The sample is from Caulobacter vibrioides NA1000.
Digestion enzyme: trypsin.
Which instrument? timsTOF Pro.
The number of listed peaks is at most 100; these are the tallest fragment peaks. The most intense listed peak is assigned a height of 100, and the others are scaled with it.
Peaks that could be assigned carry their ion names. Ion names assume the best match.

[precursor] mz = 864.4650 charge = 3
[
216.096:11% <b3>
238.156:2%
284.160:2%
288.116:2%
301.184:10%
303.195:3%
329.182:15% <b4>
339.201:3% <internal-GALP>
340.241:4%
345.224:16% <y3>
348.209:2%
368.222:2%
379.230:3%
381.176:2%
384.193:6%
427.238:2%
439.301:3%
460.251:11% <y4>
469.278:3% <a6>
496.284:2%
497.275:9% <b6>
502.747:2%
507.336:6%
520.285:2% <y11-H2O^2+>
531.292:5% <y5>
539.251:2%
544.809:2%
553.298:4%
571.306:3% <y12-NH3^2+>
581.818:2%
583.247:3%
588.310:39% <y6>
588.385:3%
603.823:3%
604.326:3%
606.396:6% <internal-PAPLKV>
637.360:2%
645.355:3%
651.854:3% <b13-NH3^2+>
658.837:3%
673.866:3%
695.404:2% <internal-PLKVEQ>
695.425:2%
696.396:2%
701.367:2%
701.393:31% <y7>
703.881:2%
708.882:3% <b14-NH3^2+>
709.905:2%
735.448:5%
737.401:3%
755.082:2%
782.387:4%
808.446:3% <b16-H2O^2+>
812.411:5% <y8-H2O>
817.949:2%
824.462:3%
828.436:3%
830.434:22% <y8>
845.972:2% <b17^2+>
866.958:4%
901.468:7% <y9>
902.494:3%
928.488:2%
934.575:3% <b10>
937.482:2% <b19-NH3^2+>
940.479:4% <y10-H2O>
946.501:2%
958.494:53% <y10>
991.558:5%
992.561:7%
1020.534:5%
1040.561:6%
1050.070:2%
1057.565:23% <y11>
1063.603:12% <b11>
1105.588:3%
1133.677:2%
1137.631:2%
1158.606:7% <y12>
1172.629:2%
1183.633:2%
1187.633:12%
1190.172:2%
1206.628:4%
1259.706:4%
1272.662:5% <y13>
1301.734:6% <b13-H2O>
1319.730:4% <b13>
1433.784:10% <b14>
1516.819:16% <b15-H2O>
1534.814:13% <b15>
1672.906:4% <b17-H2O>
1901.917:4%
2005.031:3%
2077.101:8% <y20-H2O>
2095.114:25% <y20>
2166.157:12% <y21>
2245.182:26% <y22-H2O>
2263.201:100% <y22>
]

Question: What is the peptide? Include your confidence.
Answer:
* SGALPAPLKVEQQNTVGAELGADAVR (confidence 99%)